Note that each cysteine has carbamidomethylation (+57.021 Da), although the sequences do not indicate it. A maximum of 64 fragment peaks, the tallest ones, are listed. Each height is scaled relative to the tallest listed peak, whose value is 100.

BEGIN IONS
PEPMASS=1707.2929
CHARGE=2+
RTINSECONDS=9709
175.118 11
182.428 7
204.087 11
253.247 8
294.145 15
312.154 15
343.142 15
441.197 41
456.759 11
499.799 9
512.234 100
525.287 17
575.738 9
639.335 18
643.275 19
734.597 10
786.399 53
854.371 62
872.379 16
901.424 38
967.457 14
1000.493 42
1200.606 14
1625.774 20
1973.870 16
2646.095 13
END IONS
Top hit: (pyro)-QTVEAMQTILDDLTMDDYFSIVDFNHNVR
Estimated confidence: 0.90
PTMs: cyclisation to pyroglutamate on the N-terminus
Error: +3.5 ppm
Intensity explained: 82%
Neutral mass: 3412.571 Da
Order taken from the database: Q1-V3, Q7-T8, I9-D16, D17-F19, S20-I21, H26-V28
Ion assignments:
- y1+, 175.118
- y4+, 525.287
- y5+, 639.335
- y6+, 786.399
- y7+, 901.424
- y8+, 1000.493
- y10+, 1200.606
- y13+, 1625.774
- b3+, 312.154
- b4+, 441.197
- b5+, 512.234
- b6+, 643.275
- b8+, 872.379
- b3-H2O+, 294.145
- b8-H2O+, 854.371
- b9-H2O+, 967.457

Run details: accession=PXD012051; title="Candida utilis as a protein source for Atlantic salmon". This sample is of Salmo salar origin. The peptides result from digestion with trypsin. The mass spectrometer used for acquisition was Q Exactive.